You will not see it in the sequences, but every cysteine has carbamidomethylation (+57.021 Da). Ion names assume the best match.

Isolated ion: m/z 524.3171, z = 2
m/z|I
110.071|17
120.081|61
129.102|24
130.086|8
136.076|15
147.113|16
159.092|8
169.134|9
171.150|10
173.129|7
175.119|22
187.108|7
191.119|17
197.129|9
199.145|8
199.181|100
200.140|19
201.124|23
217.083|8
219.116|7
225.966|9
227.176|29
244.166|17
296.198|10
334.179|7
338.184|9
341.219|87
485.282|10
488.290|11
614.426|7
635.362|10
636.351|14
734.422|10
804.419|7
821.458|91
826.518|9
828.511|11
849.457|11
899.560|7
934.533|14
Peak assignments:
147.11 y1 +K
244.17 y2 +P
341.22 y3 +P
488.29 y4 +F
635.36 y5 +F
734.42 y6 +V
821.46 y7 +S
934.53 y8 +I
227.18 b2 +II
129.10 y1-18
130.09 y1-17
804.42 y7-17
296.20 b3-18
199.18 a2
173.13 int IS-28
187.11 int SV
201.12 int IS
334.18 int SVF
120.08 F immonium
Proposed peptide: IISVFFPPK (0.99)
PTMs: none
Mass error: +3.0 ppm
Precursor neutral mass: 1046.620 Da

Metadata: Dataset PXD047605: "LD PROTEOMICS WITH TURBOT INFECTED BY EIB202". The sample analysed here came from Scophthalmus maximus. Sample conditions: material: liver lipid droplets; time: 48 hours post-injection; treatment: PBS injection (control). The peptides result from digestion with trypsin. The spectra come from Q Exactive HF, and fragmentation was by HCD.